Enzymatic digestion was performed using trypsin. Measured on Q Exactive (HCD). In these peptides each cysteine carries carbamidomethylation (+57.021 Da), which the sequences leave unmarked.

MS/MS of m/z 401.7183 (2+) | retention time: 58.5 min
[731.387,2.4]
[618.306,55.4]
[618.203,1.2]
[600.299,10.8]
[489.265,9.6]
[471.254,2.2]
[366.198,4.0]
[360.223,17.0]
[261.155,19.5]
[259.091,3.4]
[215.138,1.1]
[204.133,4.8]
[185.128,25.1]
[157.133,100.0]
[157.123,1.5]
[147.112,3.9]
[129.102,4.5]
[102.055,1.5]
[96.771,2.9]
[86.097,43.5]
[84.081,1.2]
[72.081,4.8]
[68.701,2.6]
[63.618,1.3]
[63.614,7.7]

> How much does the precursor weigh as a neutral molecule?
Neutral mass: 801.422 Da; formula: (m/z − 1.00728) × 2.

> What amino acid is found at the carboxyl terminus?
Lysine, K.

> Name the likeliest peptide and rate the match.
AIEEVGGK (99%)

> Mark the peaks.
V immonium: 72.081
K-NH3 immonium: 84.081
L/I immonium: 86.097
E immonium: 102.055
y1-H2O: 129.102
y1: 147.112
a2: 157.133
b2: 185.128
y2: 204.133
EE internal: 259.091
y3: 261.155
y4: 360.223
y7 2+: 366.198
y5-H2O: 471.254
y5: 489.265
y6-H2O: 600.299
y6: 618.306
y7: 731.387

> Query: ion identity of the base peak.
At m/z 157.133: a2, corresponding to the first 2 residues (AI), charge 1+, minus CO.

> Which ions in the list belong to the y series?
y1, y2, y3, y4, y5, y6 and y7.